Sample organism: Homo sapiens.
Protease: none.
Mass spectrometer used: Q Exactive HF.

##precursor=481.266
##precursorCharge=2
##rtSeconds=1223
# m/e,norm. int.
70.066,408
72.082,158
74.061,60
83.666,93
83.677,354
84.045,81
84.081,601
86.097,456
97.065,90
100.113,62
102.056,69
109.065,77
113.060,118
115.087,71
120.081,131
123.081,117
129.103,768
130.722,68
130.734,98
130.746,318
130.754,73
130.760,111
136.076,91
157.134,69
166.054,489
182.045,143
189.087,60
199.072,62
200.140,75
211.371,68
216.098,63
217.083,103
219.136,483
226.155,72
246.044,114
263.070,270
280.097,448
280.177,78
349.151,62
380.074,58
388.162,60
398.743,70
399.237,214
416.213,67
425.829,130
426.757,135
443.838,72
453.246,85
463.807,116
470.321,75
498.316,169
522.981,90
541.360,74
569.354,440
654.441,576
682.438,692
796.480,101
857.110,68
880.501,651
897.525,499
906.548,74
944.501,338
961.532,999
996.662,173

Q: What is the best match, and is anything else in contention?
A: GRKGVAINM(+15.99), very high, 99%

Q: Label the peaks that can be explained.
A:
166.054  y_1
280.097  y_2
498.316  b_5
569.354  b_6
682.438  b_7
796.480  b_8
398.743  b_8++
102.056  y_1-CH4SO
216.098  y_2-CH4SO
263.070  y_2-NH3
470.321  a_5
541.360  a_6
654.441  a_7
961.532  prec
72.082  immonium V
84.081  immonium K-NH3
86.097  immonium L/I

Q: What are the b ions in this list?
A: b5, b6, b7 and b8.

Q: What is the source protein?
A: Eukaryotic initiation factor 4A-I (EIF4A1, P60842), residues 367 to 375.

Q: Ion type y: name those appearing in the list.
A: y1 and y2.

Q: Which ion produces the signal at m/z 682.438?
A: Ion b_7 is the peak at m/z 682.438: the first 7 residues (GRKGVAI), charge 1+.